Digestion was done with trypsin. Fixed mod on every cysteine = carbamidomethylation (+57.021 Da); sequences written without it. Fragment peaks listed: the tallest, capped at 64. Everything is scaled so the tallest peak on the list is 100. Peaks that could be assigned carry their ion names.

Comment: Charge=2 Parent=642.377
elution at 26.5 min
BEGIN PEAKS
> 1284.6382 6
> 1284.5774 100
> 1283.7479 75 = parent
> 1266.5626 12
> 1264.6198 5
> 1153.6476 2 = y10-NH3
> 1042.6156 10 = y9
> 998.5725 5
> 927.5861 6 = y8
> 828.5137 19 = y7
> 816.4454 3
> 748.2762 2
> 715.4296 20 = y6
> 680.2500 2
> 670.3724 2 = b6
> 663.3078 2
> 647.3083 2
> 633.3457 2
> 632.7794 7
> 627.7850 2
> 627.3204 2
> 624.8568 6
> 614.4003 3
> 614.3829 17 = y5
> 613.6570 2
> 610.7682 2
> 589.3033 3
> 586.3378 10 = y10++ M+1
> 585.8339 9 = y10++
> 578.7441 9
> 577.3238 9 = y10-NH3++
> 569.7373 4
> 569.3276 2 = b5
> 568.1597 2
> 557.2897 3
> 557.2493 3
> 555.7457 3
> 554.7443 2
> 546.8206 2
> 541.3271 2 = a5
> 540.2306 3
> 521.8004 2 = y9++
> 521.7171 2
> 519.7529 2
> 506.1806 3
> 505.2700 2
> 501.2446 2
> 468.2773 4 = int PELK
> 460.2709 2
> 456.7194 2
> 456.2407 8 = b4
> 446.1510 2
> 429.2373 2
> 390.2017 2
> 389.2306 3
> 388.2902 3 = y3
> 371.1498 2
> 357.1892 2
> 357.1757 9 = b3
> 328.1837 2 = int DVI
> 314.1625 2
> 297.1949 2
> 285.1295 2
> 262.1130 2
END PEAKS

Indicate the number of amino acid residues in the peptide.
Number of residues: 11.

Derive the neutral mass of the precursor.
By the relation M = (m/z − 1.00728) × 2, M is 1282.739 Da.

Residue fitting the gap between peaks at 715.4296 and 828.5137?
Taking the difference yields 113.0841, in agreement with leucine or isoleucine (L/I), residue mass 113.0841.

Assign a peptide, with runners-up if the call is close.
IQDVITPELKK
Probability: 99%
Also possible: none found